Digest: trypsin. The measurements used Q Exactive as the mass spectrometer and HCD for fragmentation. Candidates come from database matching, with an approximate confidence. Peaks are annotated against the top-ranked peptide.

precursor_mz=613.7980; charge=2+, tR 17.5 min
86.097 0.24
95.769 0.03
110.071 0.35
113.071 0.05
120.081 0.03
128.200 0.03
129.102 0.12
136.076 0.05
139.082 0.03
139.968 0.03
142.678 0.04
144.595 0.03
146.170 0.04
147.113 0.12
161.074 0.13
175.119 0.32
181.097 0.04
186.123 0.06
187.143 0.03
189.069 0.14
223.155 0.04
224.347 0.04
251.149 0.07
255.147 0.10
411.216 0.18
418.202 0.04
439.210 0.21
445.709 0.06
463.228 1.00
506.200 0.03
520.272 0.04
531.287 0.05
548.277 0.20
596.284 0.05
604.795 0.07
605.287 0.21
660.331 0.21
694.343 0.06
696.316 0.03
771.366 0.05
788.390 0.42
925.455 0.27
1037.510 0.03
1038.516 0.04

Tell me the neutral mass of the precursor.
Take the m/z, subtract 1.00728, multiply what remains by 2, and you get 1225.581 Da.

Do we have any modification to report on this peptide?
None.

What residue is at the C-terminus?
Arginine [R].

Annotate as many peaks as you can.
175.119 y1+ +R
418.202 y3+ +QD
531.287 y4+ +I
660.331 y5+ +E
788.390 y6+ +Q
925.455 y7+ +H
463.228 y7++
1038.516 y8+ +I
548.277 y9++ +G
189.069 b2+ +MG
439.210 b4+ +IH
696.316 b6+ +QE
771.366 y6-NH3+
161.074 a2+
411.216 a4+
604.795 parent-H2O++
605.287 parent-NH3++
223.155 int IH-CO
251.149 int IH
86.097 imm L/I
110.071 imm H

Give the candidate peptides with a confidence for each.
MGIHQEIQDR (secure, 99%)

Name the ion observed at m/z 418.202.
The peak at m/z 418.202 belongs to y3+, i.e. the last 3 residues (QDR), charge 1+.